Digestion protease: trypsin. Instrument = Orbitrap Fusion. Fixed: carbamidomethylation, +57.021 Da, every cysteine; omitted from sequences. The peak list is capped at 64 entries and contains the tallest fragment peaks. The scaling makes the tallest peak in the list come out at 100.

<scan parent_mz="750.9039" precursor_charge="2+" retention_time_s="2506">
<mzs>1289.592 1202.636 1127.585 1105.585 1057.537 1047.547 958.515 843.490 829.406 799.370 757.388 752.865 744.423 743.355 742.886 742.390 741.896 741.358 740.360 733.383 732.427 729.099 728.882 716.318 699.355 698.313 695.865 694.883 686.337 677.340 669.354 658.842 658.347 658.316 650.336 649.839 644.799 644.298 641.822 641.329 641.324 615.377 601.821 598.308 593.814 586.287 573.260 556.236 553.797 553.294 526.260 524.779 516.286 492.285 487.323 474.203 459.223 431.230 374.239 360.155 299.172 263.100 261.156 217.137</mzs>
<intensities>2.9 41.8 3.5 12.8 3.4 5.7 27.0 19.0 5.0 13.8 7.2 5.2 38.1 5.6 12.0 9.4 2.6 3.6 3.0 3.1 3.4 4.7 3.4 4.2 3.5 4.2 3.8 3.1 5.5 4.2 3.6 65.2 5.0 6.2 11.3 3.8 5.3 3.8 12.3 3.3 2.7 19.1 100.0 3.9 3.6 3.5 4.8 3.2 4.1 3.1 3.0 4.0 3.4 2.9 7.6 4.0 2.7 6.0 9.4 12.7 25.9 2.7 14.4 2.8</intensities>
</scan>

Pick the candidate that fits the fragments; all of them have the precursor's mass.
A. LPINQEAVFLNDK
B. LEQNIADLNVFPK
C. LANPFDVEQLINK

(C)

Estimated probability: 0.99
Peak annotations: 261.156 (y2 +NK), 374.239 (y3 +I), 487.323 (y4 +L), 615.377 (y5 +Q), 744.423 (y6 +E), 843.490 (y7 +V), 958.515 (y8 +D), 1105.585 (y9 +F), 553.294 (y9++), 1202.636 (y10 +P), 601.821 (y10++), 658.842 (y11++ +N), 299.172 (b3 +LAN), 658.316 (b6 +PFD), 757.388 (b7 +V), 649.839 (y11-H2O++), 650.336 (y11-NH3++), 526.260 (b5-NH3), 740.360 (b7-NH3), 741.896 (precursor-H2O++), 742.390 (precursor-NH3++), 263.100 (internal-FD), 360.155 (internal-PFD), 459.223 (internal-PFDV), 716.318 (internal-PFDVEQ), 553.797 (y9++ iso1), 742.886 (precursor-NH3++ iso1)